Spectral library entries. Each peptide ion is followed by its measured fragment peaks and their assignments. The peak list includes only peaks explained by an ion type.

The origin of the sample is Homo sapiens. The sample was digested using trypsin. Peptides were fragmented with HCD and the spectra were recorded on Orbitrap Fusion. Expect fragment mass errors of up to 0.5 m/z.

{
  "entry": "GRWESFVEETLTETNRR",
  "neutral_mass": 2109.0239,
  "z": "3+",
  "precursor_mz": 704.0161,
  "mz_values": [120.3,159.1,175.1,265.2,496.0,529.3,560.5,698.3,791.5,855.7,991.5,1120.5,1221.5],
  "intensity_values": [36,42,59,36,32,34,38,100,59,31,31,25,12],
  "assignment": ["imm. F","imm. W","y1","b4++","y8++ or b8++","b4","y9++","p-H2O+++","y13++","y14++","b8","b9","b10"]
}
Estimated confidence: 99%

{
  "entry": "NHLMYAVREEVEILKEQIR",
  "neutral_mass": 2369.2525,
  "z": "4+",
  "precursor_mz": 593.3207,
  "mz_values": [136.1,175.1,235.1,252.1,337.3,348.2,365.2,416.2,450.4,545.3,546.3,609.6,669.6,673.4,674.4,707.3,736.6,786.5,812.2,856.9,937.9,1003.9,1471.7],
  "intensity_values": [35,47,67,91,23,35,30,23,22,80,34,29,63,100,43,100,86,33,16,11,15,13,8],
  "assignment": ["imm. Y","y1","b2-NH3","b2","y5++ or a3","b3-NH3","b3","y3","y7++","y4","y4 isotope","b15+++","y16+++","y5","y5 isotope","y17+++","b12++","y6","y13-H2O++","y14++","y15++","y16++","b12"]
}
Estimated confidence: 99%